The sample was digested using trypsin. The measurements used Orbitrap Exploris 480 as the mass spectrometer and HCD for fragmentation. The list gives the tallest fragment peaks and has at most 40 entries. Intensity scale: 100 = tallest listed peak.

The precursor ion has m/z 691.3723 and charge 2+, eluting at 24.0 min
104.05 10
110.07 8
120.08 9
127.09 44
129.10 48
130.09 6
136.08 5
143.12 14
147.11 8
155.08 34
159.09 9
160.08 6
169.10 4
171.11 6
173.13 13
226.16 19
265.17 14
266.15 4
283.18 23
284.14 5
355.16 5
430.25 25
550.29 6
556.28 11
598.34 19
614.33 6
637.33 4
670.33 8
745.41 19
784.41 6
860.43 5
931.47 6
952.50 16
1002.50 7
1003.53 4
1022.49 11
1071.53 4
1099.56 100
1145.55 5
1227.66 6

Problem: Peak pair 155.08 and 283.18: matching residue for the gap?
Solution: The observed gap, 128.10, agrees with the residue mass of lysine (K), 128.09.

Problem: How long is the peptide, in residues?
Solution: Number of residues: 13.

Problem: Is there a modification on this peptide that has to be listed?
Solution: The answer is no.

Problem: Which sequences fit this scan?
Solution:
#1 GPKPAADFPAPWK [99%]

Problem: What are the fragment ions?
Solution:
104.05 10 none
110.07 8 none
120.08 9 immonium F
127.09 44 a2+
129.10 48 y1-H2O+
130.09 6 y1-NH3+
136.08 5 none
143.12 14 none
147.11 8 y1+
155.08 34 b2+
159.09 9 immonium W
160.08 6 none
169.10 4 int. PA
171.11 6 none
173.13 13 none
226.16 19 int. PK
265.17 14 b3-H2O+
266.15 4 b3-NH3+
283.18 23 b3+
284.14 5 int. PW
355.16 5 int. PAAD
430.25 25 y3+
550.29 6 y10++
556.28 11 none
598.34 19 y5+
614.33 6 y11++
637.33 4 b7+
670.33 8 none
745.41 19 y6+
784.41 6 b8+
860.43 5 y7+
931.47 6 y8+
952.50 16 b10+
1002.50 7 y9+
1003.53 4 none
1022.49 11 none
1071.53 4 none
1099.56 100 y10+
1145.55 5 none
1227.66 6 y11+

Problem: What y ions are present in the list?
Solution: y1, y3, y5, y6, y7, y8, y9, y10 and y11.

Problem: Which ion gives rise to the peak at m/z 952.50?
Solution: Identity of m/z 952.50: b10+ - the first 10 residues (GPKPAADFPA), charge 1+.

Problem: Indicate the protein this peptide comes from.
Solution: Spermidine synthase (C3Y92_11250, A0A4P6HMC1, Solidesulfovibrio carbinolicus), residues 697 to 709.